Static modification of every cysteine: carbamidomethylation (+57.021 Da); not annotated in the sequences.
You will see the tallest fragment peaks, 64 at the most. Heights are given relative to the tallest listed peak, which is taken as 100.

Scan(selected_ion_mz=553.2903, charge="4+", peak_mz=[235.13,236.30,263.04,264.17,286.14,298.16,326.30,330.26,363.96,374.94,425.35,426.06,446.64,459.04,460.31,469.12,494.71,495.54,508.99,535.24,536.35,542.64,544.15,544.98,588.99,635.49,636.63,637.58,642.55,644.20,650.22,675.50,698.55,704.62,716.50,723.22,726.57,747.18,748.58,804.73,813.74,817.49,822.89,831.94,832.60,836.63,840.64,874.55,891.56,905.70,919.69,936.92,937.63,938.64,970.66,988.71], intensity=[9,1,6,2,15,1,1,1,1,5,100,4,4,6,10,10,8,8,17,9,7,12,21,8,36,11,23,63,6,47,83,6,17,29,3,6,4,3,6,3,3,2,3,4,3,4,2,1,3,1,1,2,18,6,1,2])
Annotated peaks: 286.14 = y(2) +TR[+10.0083], 748.58 = y(6), 374.94 = y(6)++, 588.99 = y(10)++, 637.58 = y(11)++ +P, 425.35 = y(11)+++, 716.50 = y(13)++ +GT, 813.74 = y(15)++ +PP, 542.64 = y(15)+++, 650.22 = y(18)+++ +GK[+8.0142]E, 704.62 = y(19)+++ +Y, 263.04 = b(2) +VY, 836.63 = b(8), 469.12 = b(9)++ +T, 644.20 = y(18)-H2O+++, 698.55 = y(19)-H2O+++, 508.99 = b(10)-H2O++, 235.13 = a(2)
Hits:
- VYGK[+8.0142]EPPGTPPMTVPHLDTR[+10.0083] - near certain
PTMs: a heavy SILAC label on K4 and a heavy SILAC label on R20 | Precursor error: +0.0 ppm | Matched intensity: 69% | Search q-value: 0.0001 | Source protein: Probable malate:quinone oxidoreductase 2 (mqo2, P65424) | Residues: 288-307 | Taxon: Staphylococcus aureus

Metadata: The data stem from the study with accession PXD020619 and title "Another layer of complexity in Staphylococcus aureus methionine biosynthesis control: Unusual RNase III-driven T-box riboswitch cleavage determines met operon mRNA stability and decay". The biological source of the sample is Staphylococcus aureus subsp. aureus str. Newman. Experimental condition: strain: Newman; material: cells; medium: chemically defined medium without methionine; treatment: methionine addition after methionine deprivation; dose: 10 mM methionine. Cleavage enzyme: trypsin. Fragment masses are of low resolution, good to about 0.5 m/z.